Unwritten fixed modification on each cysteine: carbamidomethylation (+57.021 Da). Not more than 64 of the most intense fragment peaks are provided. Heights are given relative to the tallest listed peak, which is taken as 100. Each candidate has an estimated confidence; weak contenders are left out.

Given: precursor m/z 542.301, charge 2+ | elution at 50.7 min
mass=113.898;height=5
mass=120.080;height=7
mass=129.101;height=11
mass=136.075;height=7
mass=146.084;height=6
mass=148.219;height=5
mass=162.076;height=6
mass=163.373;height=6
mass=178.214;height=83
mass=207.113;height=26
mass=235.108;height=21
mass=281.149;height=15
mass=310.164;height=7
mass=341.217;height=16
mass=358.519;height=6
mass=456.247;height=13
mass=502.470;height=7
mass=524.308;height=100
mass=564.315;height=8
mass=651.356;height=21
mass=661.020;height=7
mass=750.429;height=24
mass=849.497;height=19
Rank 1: SFVVSK[GG]FR 99%
PTMs: a diglycine remnant of ubiquitin on K6
Theoretical neutral mass: 1082.5873 Da
Cleavages seen: 4 of 7
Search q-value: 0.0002
Protein match: Protein SON (SON, P18583)
Protein positions: 11-18
Organism: Homo sapiens
Order not shown by the fragments: S1-F2, K6-R8
Fragment assignments: Imm-F at 120.080 | a2 at 207.113 | b2 at 235.108 | y3 at 564.315 | y4 at 651.356 | y5 at 750.429 | y6 at 849.497

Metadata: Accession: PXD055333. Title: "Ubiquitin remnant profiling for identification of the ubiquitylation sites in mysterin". The sample was obtained from Homo sapiens. HEK293T lysates trypsin-digested; K-ε-GG ubiquitin remnant peptides enriched (PTMScan kit); EASY-nLC 1200 C18 120-min gradient; Orbitrap Fusion Lumos DDA, HCD 30%. Experimental condition: strain: HEK293T; material: cells; genotype: mysterin wild type overexpression; extract: K-ε-GG ubiquitin remnant peptide enrichment. Proteolysis: trypsin. The peptide ions were fragmented by HCD; the mass spectrometer was Orbitrap Fusion Lumos.